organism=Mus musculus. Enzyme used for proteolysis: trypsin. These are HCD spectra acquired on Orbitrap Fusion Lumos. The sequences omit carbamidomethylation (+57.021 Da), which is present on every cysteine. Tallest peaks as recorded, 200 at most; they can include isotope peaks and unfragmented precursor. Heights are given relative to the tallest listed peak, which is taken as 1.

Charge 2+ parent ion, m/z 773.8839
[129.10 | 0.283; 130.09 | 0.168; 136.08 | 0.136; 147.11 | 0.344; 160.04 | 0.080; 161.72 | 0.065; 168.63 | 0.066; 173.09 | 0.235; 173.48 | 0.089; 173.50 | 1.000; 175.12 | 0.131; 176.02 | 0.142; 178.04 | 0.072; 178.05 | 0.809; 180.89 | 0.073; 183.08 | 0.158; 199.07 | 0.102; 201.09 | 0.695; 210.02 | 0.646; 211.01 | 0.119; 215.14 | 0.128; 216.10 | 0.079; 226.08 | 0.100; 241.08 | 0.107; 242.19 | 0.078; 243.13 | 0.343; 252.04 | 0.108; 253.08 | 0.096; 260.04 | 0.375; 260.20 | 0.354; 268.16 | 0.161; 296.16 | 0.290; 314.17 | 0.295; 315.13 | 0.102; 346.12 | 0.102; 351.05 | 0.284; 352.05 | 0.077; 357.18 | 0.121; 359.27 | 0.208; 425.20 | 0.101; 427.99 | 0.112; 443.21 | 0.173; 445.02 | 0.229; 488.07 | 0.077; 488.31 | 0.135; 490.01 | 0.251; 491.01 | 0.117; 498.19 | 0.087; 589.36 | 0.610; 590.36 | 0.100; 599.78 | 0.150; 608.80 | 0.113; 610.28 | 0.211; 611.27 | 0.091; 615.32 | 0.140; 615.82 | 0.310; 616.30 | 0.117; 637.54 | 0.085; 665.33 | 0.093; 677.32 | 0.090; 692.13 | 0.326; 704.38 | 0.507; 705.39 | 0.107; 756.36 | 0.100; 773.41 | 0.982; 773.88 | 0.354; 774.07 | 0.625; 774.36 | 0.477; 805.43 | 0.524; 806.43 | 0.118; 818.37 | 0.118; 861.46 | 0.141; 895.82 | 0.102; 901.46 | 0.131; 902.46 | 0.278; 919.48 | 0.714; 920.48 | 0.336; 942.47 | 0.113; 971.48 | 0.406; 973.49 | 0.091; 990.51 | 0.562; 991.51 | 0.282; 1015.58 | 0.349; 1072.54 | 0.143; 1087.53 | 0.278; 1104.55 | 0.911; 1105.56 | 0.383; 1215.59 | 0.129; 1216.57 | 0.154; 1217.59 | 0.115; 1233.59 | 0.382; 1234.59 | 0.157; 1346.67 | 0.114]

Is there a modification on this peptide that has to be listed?
Yes, modified as follows: deamidation on N9.

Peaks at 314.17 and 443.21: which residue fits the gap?
Here the gap is 129.04, a match for glutamate (E) with its residue mass of 129.04.

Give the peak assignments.
y(1)+ +K: 147.11
y(2)+ +L: 260.20
y(3)+ +V: 359.27
y(4)+ +E: 488.31
y(5)+ +T: 589.36
y(6)+ +N(deam): 704.38
y(7)+ +T: 805.43
y(8)+ +N: 919.48
y(9)+ +A: 990.51
y(10)+ +N: 1104.55
y(11)+ +E: 1233.59
y(12)+ +L: 1346.67
b(2)+ +EA: 201.09
b(3)+ +L: 314.17
b(4)+ +E: 443.21
y(1)-H2O+: 129.10
y(1)-NH3+: 130.09
y(2)-H2O+: 242.19
y(8)-H2O+: 901.46
y(8)-NH3+: 902.46
y(9)-NH3+: 973.49
y(10)-NH3+: 1087.53
y(11)-H2O+: 1215.59
y(11)-NH3+: 1216.57
y(12)-NH3++: 665.33
b(2)-H2O+: 183.08
b(3)-H2O+: 296.16
b(4)-H2O+: 425.20
b(6)-H2O+: 610.28
b(6)-NH3+: 611.27
a(2)+: 173.09
int(LE-CO): 215.14
int(NT): 216.10
int(LE): 243.13
int(ENA): 315.13
int(N(deam)TE): 346.12
int(LEN): 357.18
y(5)+ 13C: 590.36
y(6)+ 13C: 705.39
y(7)+ 13C: 806.43
y(8)+ 13C: 920.48
y(9)+ 13C: 991.51
y(10)+ 13C: 1105.56
y(11)+ 13C: 1234.59

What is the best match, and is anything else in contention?
EALENANTN(deam)TEVLK, 99%

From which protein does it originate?
Charged multivesicular body protein 4b (Chmp4b, Q9D8B3), residues 94 to 107.